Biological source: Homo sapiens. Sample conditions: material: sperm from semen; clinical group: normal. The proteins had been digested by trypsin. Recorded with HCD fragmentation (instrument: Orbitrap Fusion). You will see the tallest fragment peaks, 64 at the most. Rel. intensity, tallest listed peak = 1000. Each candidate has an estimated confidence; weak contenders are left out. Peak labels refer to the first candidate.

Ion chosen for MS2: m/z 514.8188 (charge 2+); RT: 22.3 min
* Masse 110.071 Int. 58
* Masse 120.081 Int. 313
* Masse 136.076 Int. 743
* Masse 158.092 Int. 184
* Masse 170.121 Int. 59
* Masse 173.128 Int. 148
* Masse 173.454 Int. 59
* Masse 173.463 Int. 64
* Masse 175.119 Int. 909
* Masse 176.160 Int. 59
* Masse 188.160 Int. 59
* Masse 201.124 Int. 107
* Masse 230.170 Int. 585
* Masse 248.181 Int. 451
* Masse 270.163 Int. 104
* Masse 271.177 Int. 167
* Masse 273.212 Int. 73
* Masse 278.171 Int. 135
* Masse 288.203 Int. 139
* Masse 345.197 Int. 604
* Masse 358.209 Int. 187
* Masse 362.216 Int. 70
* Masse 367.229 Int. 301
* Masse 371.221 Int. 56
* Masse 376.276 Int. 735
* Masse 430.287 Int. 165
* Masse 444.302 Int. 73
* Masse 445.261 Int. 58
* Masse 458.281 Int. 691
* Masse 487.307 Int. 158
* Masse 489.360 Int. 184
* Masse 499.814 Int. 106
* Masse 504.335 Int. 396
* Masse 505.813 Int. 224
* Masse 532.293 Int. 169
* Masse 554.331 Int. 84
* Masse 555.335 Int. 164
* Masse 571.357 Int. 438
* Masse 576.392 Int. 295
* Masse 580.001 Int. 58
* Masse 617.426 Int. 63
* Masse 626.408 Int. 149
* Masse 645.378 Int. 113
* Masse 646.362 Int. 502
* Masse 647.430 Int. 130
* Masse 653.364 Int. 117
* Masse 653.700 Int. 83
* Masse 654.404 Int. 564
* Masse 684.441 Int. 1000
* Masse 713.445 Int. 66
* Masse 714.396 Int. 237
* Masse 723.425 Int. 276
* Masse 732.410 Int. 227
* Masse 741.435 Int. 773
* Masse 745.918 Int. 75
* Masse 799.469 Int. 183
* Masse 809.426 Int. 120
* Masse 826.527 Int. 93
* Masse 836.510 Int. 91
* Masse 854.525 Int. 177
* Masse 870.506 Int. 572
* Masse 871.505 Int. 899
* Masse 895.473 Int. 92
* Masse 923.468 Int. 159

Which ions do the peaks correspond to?
y1 +R 175.12
y2 +L 288.20
y5 +PVS 571.36
y6 +L 684.44
b1 +(+229.16)-D 345.20
b2 +L 458.28
b3 +P 555.34
b4 +V 654.40
b5 +S 741.44
b6 +L 854.53
y1-NH3 158.09
y2-NH3 271.18
y3-NH3 358.21
y5-NH3 554.33
b5-H2O 723.43
b6-H2O 836.51
a2 430.29
a4 626.41
a5 713.45
a6 826.53
p-H2O++ 505.81
int SL-CO 173.13
int SL 201.12
whole tag 230.17

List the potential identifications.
{"(+229.16)-DLPVSLR": "secure"}

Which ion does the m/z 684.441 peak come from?
m/z 684.441, ion y6, the last 6 residues (LPVSLR), charge 1+.